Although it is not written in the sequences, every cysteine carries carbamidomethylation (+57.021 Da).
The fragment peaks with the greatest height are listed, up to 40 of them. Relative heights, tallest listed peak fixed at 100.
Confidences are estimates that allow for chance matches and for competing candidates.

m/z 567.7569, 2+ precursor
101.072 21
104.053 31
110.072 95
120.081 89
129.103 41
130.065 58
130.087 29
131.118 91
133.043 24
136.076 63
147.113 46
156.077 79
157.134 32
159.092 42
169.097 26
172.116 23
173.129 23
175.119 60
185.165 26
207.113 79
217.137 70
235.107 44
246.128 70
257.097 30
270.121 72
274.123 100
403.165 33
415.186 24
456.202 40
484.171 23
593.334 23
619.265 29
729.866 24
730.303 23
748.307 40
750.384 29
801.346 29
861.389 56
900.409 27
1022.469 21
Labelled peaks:
156.077,y1 +H
270.121,y2 +N
456.202,y3 +W
619.265,y4 +Y
748.307,y5 +E
861.389,y6 +L
274.123,b2 +IC
730.303,y5-H2O
246.128,a2
403.165,internal-CLE
110.072,immonium H
133.043,immonium C(cam)
136.076,immonium Y
159.092,immonium W
Proposed peptide: ICLEYWNH
Chance of being right: 99%
Theoretical neutral mass: 1133.4964 Da; Error: +2.5 ppm; Backbone bonds with an ion: 6 of 7; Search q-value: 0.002; Precursor neutral mass: 1133.499 Da; Specificity: one end was not made by the enzyme; Stretches of unproven order: I1-C2

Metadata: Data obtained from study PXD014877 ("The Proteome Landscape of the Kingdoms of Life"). Experimental condition: organism: Gallus gallus; fraction: high-pH fraction 7. Protein digestion was performed with trypsin. Spectra were acquired by HCD fragmentation; the instrument was Q Exactive.